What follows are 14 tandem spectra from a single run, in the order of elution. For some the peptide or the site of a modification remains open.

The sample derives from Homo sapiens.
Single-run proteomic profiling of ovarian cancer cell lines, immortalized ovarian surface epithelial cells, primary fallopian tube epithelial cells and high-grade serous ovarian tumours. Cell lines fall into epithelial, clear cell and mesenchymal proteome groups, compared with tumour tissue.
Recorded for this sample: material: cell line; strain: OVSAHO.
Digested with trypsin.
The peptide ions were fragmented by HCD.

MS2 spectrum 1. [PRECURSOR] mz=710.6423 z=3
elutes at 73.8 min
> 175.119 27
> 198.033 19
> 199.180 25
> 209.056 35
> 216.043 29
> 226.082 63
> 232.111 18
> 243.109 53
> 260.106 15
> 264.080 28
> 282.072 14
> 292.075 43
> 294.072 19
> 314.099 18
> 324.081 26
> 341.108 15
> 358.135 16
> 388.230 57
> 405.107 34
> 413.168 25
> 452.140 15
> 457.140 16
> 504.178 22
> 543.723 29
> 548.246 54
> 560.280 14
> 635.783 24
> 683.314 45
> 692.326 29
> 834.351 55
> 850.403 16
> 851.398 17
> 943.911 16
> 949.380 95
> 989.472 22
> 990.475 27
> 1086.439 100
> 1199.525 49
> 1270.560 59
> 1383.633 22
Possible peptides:
1. NQDEC[+57.0215]VIALHDC[+57.0215]NGDVNR isolated at M+1 [90%]
Theoretical neutral mass: 2127.9062 Da; Protein: Ubiquitin-associated protein 2-like (UBAP2L, Q14157); Stretches of unproven order: N1-Q2, E4-V6, C12-N13, G14-D15, V16-N17
Ion assignments: 175.12 [y1] | 388.23 [y3] | 560.28 [y5] | 834.35 [y7] | 949.38 [y8] | 1086.44 [y9] | 543.72 [y9^2+] | 1199.53 [y10] | 1270.56 [y11] | 635.78 [y11^2+] | 1383.63 [y12] | 692.33 [y12^2+] | 943.91 [y16^2+] | 243.11 [b2] | 358.14 [b3] | 683.31 [y12-H2O^2+] | 226.08 [b2-NH3] | 341.11 [b3-NH3] | 232.11 [C[+57.0215]V-CO internal] | 260.11 [C[+57.0215]V internal] | 405.11 [DEC[+57.0215] internal] | 504.18 [DEC[+57.0215]V internal]

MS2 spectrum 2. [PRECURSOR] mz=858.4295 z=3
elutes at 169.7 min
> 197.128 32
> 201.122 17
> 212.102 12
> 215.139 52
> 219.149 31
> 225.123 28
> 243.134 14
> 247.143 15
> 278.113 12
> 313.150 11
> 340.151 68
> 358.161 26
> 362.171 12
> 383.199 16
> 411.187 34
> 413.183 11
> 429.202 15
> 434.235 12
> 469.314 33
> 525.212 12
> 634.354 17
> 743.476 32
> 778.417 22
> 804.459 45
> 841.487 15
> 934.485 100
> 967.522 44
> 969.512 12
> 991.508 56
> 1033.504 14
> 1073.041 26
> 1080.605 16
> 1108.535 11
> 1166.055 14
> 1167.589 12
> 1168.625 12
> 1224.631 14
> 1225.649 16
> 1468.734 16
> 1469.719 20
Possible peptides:
1. ELDAYNPNTPEWREDVGLVVTR [90%]
Theoretical neutral mass: 2572.2558 Da; Protein: VPS10 domain-containing receptor SorCS2 (SORCS2, Q96PQ0); Stretches of unproven order: E1-L2, P7-T9, P10-D15, V16-R22
Ion assignments: 743.48 [y7] | 778.42 [y13^2+] | 934.49 [y16^2+] | 991.51 [y17^2+] | 1073.04 [y18^2+] | 243.13 [b2] | 358.16 [b3] | 429.20 [b4] | 841.49 [y8-NH3] | 225.12 [b2-H2O] | 340.15 [b3-H2O] | 411.19 [b4-H2O] | 215.14 [a2] | 201.12 [VT internal] | 212.10 [NP internal] | 278.11 [YN internal] | 313.15 [PNT internal] | 413.18 [PEW internal]

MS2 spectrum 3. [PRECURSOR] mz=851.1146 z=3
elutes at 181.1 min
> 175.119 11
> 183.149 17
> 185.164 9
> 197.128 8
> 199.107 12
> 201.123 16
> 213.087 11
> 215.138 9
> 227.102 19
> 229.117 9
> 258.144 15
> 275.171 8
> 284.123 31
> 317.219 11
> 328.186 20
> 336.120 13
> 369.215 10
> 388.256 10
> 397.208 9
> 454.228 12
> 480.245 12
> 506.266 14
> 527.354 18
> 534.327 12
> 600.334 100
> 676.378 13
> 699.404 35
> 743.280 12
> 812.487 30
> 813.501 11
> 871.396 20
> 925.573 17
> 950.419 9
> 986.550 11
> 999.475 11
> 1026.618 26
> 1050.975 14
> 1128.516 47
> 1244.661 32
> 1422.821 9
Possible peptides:
1. TGVKPDASDQEPEGLTLLVPDIQK isolated at M+1 [90%]
Theoretical neutral mass: 2549.3225 Da; Protein: Dual E2 ubiquitin-conjugating enzyme/E3 ubiquitin-protein ligase BIRC6 (BIRC6, Q9NR09); Stretches of unproven order: T1-V3, K4-Q10, P12-L15, P20-D21, Q23-K24
Ion assignments: 275.17 [y2] | 388.26 [y3] | 600.33 [y5] | 699.40 [y6] | 812.49 [y7] | 925.57 [y8] | 1026.62 [y9] | 1422.82 [y13] | 258.14 [b3] | 999.48 [b10] | 1128.52 [b11] | 369.22 [b4-NH3] | 197.13 [VP internal] | 199.11 [EP-CO internal] | 201.12 [DI-CO internal] | 213.09 [PD internal] | 215.14 [LT internal] | 227.10 [EP internal] | 229.12 [DI internal] | 284.12 [PDA internal] | 397.21 [PEGL internal] | 454.23 [PDIQ internal]

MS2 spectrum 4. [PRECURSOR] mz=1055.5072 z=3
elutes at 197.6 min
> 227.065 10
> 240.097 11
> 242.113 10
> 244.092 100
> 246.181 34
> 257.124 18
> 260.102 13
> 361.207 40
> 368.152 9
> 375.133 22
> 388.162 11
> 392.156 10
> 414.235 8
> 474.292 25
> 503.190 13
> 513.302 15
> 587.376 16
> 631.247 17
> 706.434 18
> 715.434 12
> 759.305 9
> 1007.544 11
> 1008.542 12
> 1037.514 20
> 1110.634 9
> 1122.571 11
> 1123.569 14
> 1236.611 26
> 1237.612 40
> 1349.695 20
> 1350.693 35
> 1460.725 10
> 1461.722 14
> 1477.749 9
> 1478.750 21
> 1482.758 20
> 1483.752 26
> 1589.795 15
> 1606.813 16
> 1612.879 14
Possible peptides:
1. [+42.0106]-EREMAEIRDQMQQQLNDYEQLLDVK [90%]
Theoretical neutral mass: 3163.4914 Da; Protein: Lamin-B1 (LMNB1, P20700); Stretches of unproven order: E1-Q13, Y18-E19, V24-K25
Ion assignments: 246.18 [y2] | 361.21 [y3] | 474.29 [y4] | 587.38 [y5] | 715.43 [y6] | 1007.54 [y8] | 1122.57 [y9] | 1236.61 [y10] | 1349.70 [y11] | 1477.75 [y12] | 1460.73 [y12-NH3] | 375.13 [DQM internal] | 388.16 [QMQ internal] | 503.19 [DQMQ internal] | 1008.54 [y8 isotope] | 1123.57 [y9 isotope] | 1461.72 [y12-NH3 isotope]

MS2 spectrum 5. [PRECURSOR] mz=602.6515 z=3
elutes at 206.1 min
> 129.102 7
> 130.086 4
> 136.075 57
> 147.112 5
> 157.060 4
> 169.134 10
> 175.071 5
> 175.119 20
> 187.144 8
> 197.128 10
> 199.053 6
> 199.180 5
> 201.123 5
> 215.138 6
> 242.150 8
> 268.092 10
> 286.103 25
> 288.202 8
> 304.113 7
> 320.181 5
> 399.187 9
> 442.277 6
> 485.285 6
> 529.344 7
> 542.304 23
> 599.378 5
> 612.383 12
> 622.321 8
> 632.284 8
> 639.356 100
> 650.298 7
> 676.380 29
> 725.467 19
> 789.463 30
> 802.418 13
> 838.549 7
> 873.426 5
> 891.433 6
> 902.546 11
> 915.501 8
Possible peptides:
1. MGGFGSIIQLYPGGGPVR [90%]
Theoretical neutral mass: 1804.9294 Da; Protein: tRNA (adenine(58)-N(1))-methyltransferase non-catalytic subunit TRM6 (TRMT6, Q9UJA5); Stretches of unproven order: M1-I7, I8-Q9, G14-V17
Ion assignments: 175.12 [y1] | 485.29 [y5] | 542.30 [y6] | 639.36 [y7] | 320.18 [y7^2+] | 802.42 [y8] | 915.50 [y9] | 650.30 [b7] | 891.43 [b9] | 622.32 [y7-NH3] | 632.28 [b7-H2O] | 873.43 [b9-H2O] | 169.13 [PV-CO internal] | 197.13 [PV internal] | 201.12 [SI internal] | 242.15 [IQ internal] | 136.08 [imm(Y)]

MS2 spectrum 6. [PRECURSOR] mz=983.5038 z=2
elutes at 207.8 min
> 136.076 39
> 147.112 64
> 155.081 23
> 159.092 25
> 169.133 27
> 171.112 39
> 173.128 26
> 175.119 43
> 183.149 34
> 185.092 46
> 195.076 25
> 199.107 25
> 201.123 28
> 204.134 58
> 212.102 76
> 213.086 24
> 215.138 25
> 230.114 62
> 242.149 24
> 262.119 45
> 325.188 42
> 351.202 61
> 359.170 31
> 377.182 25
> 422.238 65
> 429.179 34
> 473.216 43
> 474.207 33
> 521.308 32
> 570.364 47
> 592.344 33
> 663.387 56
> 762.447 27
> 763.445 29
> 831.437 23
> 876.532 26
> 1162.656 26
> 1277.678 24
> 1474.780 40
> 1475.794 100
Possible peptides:
1. QTFNPTDTN[+0.9840]ALVAAVAFGK [98%]
Theoretical neutral mass: 1964.9844 Da; Protein: Mediator of RNA polymerase II transcription subunit 8 (MED8, Q96G25); Stretches of unproven order: Q1-T2, N4-T6, T8-L11
Ion assignments: 147.11 [y1] | 204.13 [y2] | 351.20 [y3] | 422.24 [y4] | 521.31 [y5] | 592.34 [y6] | 663.39 [y7] | 762.45 [y8] | 1162.66 [y12] | 1277.68 [y13] | 230.11 [b2] | 377.18 [b3] | 212.10 [b2-H2O] | 213.09 [b2-NH3] | 359.17 [b3-H2O] | 473.22 [b4-H2O] | 171.11 [VA internal] | 199.11 [PT internal] | 242.15 [VAA internal] | 262.12 [FN internal]

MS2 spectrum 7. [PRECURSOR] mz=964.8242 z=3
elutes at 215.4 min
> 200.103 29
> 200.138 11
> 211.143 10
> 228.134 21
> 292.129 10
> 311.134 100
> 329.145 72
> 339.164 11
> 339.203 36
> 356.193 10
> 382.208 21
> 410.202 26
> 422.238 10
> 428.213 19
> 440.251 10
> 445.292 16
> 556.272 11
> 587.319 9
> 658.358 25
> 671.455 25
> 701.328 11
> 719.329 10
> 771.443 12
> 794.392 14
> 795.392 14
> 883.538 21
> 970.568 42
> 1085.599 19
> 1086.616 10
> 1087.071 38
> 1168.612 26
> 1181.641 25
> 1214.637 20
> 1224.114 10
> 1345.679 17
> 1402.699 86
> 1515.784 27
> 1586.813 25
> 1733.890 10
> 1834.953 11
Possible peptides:
1. EAQVQYPLQTFAIGMEDSPDLLAARK isolated at M+1 [90%]
Theoretical neutral mass: 2890.4535 Da; Protein: Asparagine synthetase [glutamine-hydrolyzing] (ASNS, P08243); Stretches of unproven order: E1-Q3, P7-Q9, P19-D20, A23-K26
Ion assignments: 445.29 [y4] | 671.46 [y6] | 883.54 [y8] | 970.57 [y9] | 1085.60 [y10] | 1214.64 [y11] | 1345.68 [y12] | 1402.70 [y13] | 1515.78 [y14] | 1586.81 [y15] | 1733.89 [y16] | 1834.95 [y17] | 1087.07 [y20^2+] | 1168.61 [y21^2+] | 329.15 [b3] | 428.21 [b4] | 556.27 [b5] | 719.33 [b6] | 1224.11 [y22-NH3^2+] | 311.13 [b3-H2O] | 410.20 [b4-H2O] | 701.33 [b6-H2O] | 200.10 [AQ internal] | 200.14 [QV-CO internal] | 211.14 [PL internal] | 228.13 [QV internal] | 292.13 [QY internal] | 339.20 [PLQ internal] | 356.19 [QVQ internal] | 440.25 [PLQT internal] | 587.32 [PLQTF internal] | 658.36 [PLQTFA internal]

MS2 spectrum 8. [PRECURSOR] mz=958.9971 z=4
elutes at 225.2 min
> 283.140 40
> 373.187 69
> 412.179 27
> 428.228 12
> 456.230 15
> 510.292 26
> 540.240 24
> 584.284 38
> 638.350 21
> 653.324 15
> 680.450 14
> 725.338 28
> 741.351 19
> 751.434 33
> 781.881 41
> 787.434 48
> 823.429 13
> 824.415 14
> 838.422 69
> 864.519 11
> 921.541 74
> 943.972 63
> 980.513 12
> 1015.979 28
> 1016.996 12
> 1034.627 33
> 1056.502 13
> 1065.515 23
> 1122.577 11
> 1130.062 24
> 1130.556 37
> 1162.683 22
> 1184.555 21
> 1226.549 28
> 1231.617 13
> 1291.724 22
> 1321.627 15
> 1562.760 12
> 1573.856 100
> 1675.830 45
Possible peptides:
1. DGVTRPDSEVQHQLLPNPFQPGQEQLGLLQSYLK isolated at M+1 [85%]
2. something unlisted [15%]
Theoretical neutral mass: 3830.9592 Da; Protein: Cell growth regulator with EF hand domain protein 1 (CGREF1, Q99674); Stretches of unproven order: D1-D7, S8-V10, H12-Q13, P16-N17, P18-Q20, P21-Q23, S31-K34
Ion assignments: 510.29 [y4] | 638.35 [y5] | 751.43 [y6] | 864.52 [y7] | 921.54 [y8] | 1034.63 [y9] | 1162.68 [y10] | 1291.72 [y11] | 1573.86 [y14] | 787.43 [y14^2+] | 741.35 [b7] | 1056.50 [b10] | 1184.56 [b11] | 725.34 [b13^2+] | 1562.76 [b14] | 781.88 [b14^2+] | 1675.83 [b15] | 838.42 [b15^2+] | 943.97 [b17^2+] | 1130.06 [b20^2+] | 283.14 [QPG internal] | 373.19 [PFQ internal] | 412.18 [PGQE internal] | 540.24 [PGQEQ internal] | 584.28 [PNPFQ internal] | 653.32 [PGQEQL internal] | 1130.56 [b20^2+ isotope]

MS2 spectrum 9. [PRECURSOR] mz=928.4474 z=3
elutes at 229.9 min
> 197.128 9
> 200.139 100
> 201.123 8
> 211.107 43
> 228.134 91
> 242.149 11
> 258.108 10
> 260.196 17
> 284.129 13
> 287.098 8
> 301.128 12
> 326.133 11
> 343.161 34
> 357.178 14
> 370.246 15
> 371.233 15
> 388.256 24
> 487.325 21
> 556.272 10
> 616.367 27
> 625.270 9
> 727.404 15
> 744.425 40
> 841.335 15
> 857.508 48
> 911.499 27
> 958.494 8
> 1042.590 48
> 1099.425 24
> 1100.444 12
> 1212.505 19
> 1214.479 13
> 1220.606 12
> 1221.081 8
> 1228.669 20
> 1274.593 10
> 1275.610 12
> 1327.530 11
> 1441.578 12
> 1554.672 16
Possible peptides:
1. NLDPFNEHTDEELWNALQEVQLK isolated at M+1 [90%]
Theoretical neutral mass: 2781.3246 Da; Protein: ATP-binding cassette sub-family C member 4 (ABCC4, O15439); Stretches of unproven order: N1-L2, P4-E12, N15-A16, L22-K23
Ion assignments: 260.20 [y2] | 388.26 [y3] | 487.33 [y4] | 616.37 [y5] | 744.43 [y6] | 857.51 [y7] | 1042.59 [y9] | 1228.67 [y10] | 228.13 [b2] | 343.16 [b3] | 1441.58 [b12] | 1554.67 [b13] | 370.25 [y3-H2O] | 371.23 [y3-NH3] | 727.40 [y6-NH3] | 211.11 [b2-NH3] | 326.13 [b3-NH3] | 200.14 [a2] | 242.15 [LQ internal] | 258.11 [QE internal] | 301.13 [WN internal] | 357.18 [QEV internal] | 625.27 [PFNEH internal]

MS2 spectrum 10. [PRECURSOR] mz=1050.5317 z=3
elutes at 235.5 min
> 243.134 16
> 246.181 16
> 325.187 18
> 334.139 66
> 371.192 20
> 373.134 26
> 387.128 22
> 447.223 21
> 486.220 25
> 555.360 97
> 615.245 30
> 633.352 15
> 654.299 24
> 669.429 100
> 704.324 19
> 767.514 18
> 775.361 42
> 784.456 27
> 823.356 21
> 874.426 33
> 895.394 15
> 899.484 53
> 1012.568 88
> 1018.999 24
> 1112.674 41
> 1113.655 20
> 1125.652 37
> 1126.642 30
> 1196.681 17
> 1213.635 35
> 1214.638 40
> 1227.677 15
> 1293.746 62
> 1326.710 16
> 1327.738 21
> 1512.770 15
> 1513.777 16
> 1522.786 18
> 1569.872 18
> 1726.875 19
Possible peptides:
1. DAFLEQAVSYQQFVDNPAIIDDPNLVVK isolated at M+1 [80%]
2. something unlisted [20%]
Ion assignments: 246.18 [y2] | 669.43 [y6] | 784.46 [y7] | 899.48 [y8] | 1012.57 [y9] | 1125.65 [y10] | 1196.68 [y11] | 1293.75 [y12] | 334.14 [b3] | 447.22 [b4] | 704.32 [b6] | 775.36 [b7] | 874.43 [b8] | 243.13 [LE internal] | 325.19 [PNL internal] | 371.19 [LEQ internal]

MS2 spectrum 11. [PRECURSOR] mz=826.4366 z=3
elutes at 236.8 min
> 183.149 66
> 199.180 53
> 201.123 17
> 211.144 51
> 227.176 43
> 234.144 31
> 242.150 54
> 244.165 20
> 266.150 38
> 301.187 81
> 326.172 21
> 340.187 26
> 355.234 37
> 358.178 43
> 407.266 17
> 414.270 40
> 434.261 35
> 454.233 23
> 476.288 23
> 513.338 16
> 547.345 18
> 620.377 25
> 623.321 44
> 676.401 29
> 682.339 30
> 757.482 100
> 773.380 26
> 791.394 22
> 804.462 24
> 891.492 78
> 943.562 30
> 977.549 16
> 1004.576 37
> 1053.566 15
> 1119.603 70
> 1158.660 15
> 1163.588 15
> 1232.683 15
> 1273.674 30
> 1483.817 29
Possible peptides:
1. LQTSVDFPLENLDLSQYVIGPK isolated at M+1 [85%]
2. something unlisted [15%]
Theoretical neutral mass: 2475.2897 Da; Protein: Ubiquitin carboxyl-terminal hydrolase 8 (USP8, P40818); Stretches of unproven order: L1-Q2, T3-F7, P8-N11, P21-K22
Ion assignments: 244.17 [y2] | 301.19 [y3] | 414.27 [y4] | 513.34 [y5] | 676.40 [y6] | 804.46 [y7] | 891.49 [y8] | 1004.58 [y9] | 1119.60 [y10] | 1232.68 [y11] | 242.15 [b2] | 791.39 [b7] | 326.17 [b3-NH3] | 773.38 [b7-H2O] | 340.19 [PLE internal] | 682.34 [PLENLD internal]

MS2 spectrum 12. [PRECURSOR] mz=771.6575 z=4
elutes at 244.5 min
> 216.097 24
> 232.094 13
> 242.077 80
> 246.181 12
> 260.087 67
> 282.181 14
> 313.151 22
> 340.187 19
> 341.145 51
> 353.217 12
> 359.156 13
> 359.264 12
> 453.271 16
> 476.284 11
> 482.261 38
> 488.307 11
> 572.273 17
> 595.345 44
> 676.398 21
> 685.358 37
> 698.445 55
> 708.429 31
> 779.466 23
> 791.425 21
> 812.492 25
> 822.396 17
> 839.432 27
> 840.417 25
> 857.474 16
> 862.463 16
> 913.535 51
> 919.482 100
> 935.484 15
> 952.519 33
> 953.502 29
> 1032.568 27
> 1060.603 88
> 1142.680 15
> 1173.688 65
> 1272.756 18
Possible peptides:
1. DGSVPLAAEILAGGC[+57.0215]AGGSQVIFTNPLEIVK [90%]
Theoretical neutral mass: 3082.6009 Da; Protein: Electrogenic aspartate/glutamate antiporter SLC25A13, mitochondrial (SLC25A13, Q9UJS0); Stretches of unproven order: D1-S3, P5-E9, L11-Q20, P26-L27, V30-K31
Ion assignments: 246.18 [y2] | 359.26 [y3] | 488.31 [y4] | 698.45 [y6] | 812.49 [y7] | 913.54 [y8] | 1060.60 [y9] | 1173.69 [y10] | 1272.76 [y11] | 260.09 [b3] | 359.16 [b4] | 840.42 [b9] | 953.50 [b10] | 242.08 [b3-H2O] | 341.15 [b4-H2O] | 822.40 [b9-H2O] | 935.48 [b10-H2O] | 232.09 [a3] | 216.10 [SQ internal] | 282.18 [PLA internal] | 313.15 [TNP internal] | 340.19 [PLE internal] | 353.22 [PLAA internal] | 453.27 [PLEI internal] | 482.26 [PLAAE internal] | 595.35 [PLAAEI internal]
Likely co-fragmented peptide: PITEMLPGILSQLGADSLTSLR (3+), giving 476.28 [y4] | 572.27 [b5] | 676.40 [y6] | 685.36 [b6] | 791.43 [y7] | 839.43 [b8] | 862.46 [y8] | 919.48 [y9] | 952.52 [b9] | 1032.57 [y10]

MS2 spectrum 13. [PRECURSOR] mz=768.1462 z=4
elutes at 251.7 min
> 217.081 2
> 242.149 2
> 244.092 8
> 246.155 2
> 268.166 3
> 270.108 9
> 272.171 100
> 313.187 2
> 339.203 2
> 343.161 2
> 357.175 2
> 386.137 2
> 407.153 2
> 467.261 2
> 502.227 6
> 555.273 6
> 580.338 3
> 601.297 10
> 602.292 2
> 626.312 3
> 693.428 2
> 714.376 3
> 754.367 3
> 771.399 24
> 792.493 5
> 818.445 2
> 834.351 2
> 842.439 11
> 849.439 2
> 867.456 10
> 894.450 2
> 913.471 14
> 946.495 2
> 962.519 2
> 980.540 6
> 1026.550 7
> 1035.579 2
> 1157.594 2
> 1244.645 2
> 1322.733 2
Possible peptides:
1. ASEPGLAQLLVDQIYENAMIAAGLVDDPR [99%]
Theoretical neutral mass: 3068.5489 Da; Protein: Heat shock protein 75 kDa, mitochondrial (TRAP1, Q12931); Stretches of unproven order: A1-L6, V11-A18, P28-R29
Ion assignments: 272.17 [y2] | 502.23 [y4] | 601.30 [y5] | 714.38 [y6] | 771.40 [y7] | 842.44 [y8] | 913.47 [y9] | 1026.55 [y10] | 1157.59 [y11] | 555.27 [b6] | 626.31 [b7] | 754.37 [b8] | 867.46 [b9] | 980.54 [b10] | 270.11 [b3-H2O] | 849.44 [b9-H2O] | 962.52 [b10-H2O] | 217.08 [SE internal] | 242.15 [QL internal] | 244.09 [DQ internal] | 268.17 [PGL internal] | 313.19 [LAQ internal] | 339.20 [PGLA internal] | 343.16 [VDQ internal] | 357.18 [DQI internal] | 407.15 [YEN internal] | 467.26 [PGLAQ internal]

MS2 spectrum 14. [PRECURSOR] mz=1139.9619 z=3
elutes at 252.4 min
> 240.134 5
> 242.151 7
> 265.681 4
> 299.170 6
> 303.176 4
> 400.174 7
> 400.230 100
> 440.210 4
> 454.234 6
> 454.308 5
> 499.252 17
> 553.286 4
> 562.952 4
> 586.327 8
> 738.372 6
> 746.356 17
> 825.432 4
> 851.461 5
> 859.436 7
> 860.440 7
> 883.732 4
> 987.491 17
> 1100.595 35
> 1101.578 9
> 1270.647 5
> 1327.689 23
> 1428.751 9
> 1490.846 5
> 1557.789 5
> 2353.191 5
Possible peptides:
1. LGQEAPAALSELLQQVVLQTGAVLQLC[+57.0215]SVPGAR isolated at M+1 [85%]
2. something unlisted [15%]
Theoretical neutral mass: 3415.8497 Da; Protein: Unhealthy ribosome biogenesis protein 2 homolog (URB2, Q14146); Stretches of unproven order: L1-Q3, E4-A5, P6-A8, S10-Q19, G21-V23, S28-V29, G31-R33
Ion assignments: 303.18 [y3] | 400.23 [y4] | 586.33 [y6] | 746.36 [y7] | 859.44 [y8] | 987.49 [y9] | 1100.60 [y10] | 1327.69 [y13] | 1428.75 [y14] | 299.17 [b3] | 499.25 [b5] | 738.37 [b8] | 851.46 [b9] | 240.13 [APA internal] | 860.44 [y8 isotope]